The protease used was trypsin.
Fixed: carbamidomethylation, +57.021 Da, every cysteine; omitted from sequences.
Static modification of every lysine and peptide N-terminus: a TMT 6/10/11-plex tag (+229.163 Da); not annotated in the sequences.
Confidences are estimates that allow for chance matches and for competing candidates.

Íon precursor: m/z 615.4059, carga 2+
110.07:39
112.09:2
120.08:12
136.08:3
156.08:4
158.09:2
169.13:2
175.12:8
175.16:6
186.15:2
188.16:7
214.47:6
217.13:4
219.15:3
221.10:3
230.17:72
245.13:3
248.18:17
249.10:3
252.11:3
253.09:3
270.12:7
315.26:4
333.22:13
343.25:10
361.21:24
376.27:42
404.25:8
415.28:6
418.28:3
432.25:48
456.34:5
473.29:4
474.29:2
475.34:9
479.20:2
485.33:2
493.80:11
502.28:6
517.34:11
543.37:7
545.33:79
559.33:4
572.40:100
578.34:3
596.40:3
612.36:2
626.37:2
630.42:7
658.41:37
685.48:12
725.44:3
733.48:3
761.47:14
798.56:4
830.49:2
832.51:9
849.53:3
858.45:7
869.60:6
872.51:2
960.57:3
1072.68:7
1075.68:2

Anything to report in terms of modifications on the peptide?
No modifications to list.

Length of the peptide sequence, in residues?
The peptide is 7 residues long.

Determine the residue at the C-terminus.
It is lysine (K).

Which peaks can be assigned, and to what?
* 376.27 = y1 +K
* 475.34 = y2 +V
* 572.40 = y3 +P
* 685.48 = y4 +I
* 798.56 = y5 +L
* 869.60 = y6 +A
* 361.21 = b1 +M
* 432.25 = b2 +A
* 545.33 = b3 +L
* 658.41 = b4 +I
* 333.22 = a1
* 404.25 = a2
* 517.34 = a3
* 630.42 = a4
* 230.17 = cleaved tag

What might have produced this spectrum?
MALIPVK
Reliability: firm, 99%

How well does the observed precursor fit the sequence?
Compared with the calculated m/z (615.4064), the error amounts to -0.9 ppm.

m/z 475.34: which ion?
m/z 475.34, ion y2, the last 2 residues (VK), charge 1+.

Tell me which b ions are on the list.
b1, b2, b3 and b4.

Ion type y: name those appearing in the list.
y1, y2, y3, y4, y5 and y6.